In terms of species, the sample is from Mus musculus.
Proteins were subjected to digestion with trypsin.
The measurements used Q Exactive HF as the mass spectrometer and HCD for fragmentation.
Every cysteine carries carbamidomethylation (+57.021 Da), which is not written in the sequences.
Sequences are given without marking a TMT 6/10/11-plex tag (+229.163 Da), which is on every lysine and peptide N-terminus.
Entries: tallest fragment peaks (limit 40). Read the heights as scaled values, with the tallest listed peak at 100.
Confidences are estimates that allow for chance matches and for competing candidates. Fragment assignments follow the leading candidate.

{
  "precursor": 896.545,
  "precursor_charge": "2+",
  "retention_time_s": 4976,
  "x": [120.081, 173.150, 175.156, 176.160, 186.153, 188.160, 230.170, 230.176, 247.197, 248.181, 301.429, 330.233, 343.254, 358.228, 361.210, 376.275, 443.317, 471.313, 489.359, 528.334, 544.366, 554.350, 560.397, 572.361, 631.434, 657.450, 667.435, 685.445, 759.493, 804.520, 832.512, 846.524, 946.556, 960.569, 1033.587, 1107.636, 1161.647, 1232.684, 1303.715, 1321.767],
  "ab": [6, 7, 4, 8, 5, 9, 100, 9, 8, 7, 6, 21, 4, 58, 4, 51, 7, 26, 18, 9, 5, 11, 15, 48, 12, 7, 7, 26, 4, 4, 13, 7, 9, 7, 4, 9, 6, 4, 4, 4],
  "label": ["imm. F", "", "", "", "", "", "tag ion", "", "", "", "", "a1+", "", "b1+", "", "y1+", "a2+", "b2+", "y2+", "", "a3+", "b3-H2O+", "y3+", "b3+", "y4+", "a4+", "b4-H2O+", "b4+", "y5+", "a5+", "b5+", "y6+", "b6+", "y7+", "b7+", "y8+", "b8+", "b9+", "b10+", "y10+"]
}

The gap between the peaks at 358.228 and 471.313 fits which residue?
A residue mass of 113.084, that of leucine or isoleucine (L/I), matches the observed gap of 113.085.

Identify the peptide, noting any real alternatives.
  QLTIFNSQAAIK	0.99

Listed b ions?
b1, b2, b3, b4, b5, b6, b7, b8, b9 and b10.

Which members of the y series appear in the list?
y1, y2, y3, y4, y5, y6, y7, y8 and y10.

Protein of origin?
Neurexin-2 (Nrxn2, E9Q7X7), residues 1285 to 1296 (shared; other genes: 2).

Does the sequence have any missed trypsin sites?
Missed cleavages: none.